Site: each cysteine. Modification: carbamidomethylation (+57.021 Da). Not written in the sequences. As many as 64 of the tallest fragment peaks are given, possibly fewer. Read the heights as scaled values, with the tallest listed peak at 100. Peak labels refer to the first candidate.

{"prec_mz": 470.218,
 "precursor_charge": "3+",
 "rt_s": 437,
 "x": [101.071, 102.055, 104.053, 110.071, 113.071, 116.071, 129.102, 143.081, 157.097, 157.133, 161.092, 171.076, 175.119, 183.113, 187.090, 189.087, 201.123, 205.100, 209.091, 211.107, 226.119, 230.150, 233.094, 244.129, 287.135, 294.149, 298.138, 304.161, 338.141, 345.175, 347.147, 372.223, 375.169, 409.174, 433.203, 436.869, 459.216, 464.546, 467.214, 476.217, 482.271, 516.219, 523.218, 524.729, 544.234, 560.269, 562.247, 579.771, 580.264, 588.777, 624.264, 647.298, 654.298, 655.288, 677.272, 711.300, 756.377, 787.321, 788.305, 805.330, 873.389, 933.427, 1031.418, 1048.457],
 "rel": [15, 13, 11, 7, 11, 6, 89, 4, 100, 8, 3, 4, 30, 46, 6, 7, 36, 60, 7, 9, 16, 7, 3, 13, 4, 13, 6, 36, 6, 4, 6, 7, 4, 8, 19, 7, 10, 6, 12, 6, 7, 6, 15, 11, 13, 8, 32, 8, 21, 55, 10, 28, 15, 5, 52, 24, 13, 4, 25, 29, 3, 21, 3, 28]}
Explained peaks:
  101.071 immonium Q
  102.055 immonium E
  104.053 immonium M
  175.119 y1
  205.100 a2
  233.094 b2
  244.129 internal KD
  287.135 y2-17
  294.149 b5-17^2
  304.161 y2
  372.223 internal KDK
  375.169 internal MKD
  433.203 y3
  464.546 parent-17^3
  467.214 y7^2
  476.217 b4
  516.219 y8-17^2
  524.729 y8^2
  544.234 y4-18
  562.247 y4
  579.771 y9-18^2
  580.264 y9-17^2
  588.777 y9^2
  654.298 y10^2
  677.272 y5
  787.321 y6-18
  788.305 y6-17
  805.330 y6
  933.427 y7
  1031.418 y8-17
  1048.457 y8
Call: TMKDKQDEEER
Posterior probability: 99%
Mods: none
Protein: Calreticulin (MEDL_18512, A0A8S3R7D4)
Residues: 356-366
Organism: Mytilus edulis

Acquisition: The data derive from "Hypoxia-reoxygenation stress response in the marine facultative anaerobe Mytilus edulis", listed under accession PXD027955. Species of origin: Mytilus edulis. Proteins were cut into peptides with trypsin. Instrument used: Q Exactive.